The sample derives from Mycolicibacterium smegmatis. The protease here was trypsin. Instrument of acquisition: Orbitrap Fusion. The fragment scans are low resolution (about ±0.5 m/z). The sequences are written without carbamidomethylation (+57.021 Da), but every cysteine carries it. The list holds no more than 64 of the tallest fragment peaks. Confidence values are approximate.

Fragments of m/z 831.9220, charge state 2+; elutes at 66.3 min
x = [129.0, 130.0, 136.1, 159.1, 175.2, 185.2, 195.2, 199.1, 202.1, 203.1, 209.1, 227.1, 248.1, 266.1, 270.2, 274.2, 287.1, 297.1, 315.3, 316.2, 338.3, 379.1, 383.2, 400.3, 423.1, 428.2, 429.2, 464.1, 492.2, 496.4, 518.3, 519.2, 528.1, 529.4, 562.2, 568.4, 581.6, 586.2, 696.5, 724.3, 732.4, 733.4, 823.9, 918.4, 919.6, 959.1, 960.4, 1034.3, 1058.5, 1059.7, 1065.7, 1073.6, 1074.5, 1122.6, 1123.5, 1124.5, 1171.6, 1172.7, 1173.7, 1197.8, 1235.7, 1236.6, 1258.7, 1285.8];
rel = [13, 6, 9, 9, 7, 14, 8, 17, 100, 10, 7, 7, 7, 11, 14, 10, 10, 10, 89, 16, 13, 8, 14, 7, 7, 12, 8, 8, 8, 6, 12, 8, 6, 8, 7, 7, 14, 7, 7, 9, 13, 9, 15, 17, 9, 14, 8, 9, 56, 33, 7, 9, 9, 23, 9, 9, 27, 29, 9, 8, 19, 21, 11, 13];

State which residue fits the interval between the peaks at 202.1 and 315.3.
Here the gap is 113.2, a match for leucine or isoleucine (L/I) with its residue mass of 113.1.

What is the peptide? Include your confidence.
SNLILGM[+15.9949]GETIDEVR
Confidence in the match: firm
Competing matches: none found

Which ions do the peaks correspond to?
m/z 202.1: b2+
m/z 315.3: b3+
m/z 1122.6: y10+
m/z 1235.7: y11+
m/z 918.4: y8+
m/z 185.2: b2-NH3+
m/z 732.4: y6+
m/z 428.2: b4+
m/z 518.3: y4+
m/z 274.2: y2+
m/z 297.1: b3-H2O+
m/z 287.1: a3+
m/z 1123.5: y10+ iso1
m/z 175.2: y1+
m/z 400.3: a4+
m/z 1065.7: y9+

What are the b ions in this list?
b2, b3 and b4.

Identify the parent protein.
Lipoyl synthase (lipA, A0R075), residues 216 to 230.

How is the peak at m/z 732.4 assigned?
The peak at m/z 732.4 is y6+: the last 6 residues (TIDEVR), charge 1+.

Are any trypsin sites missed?
Zero.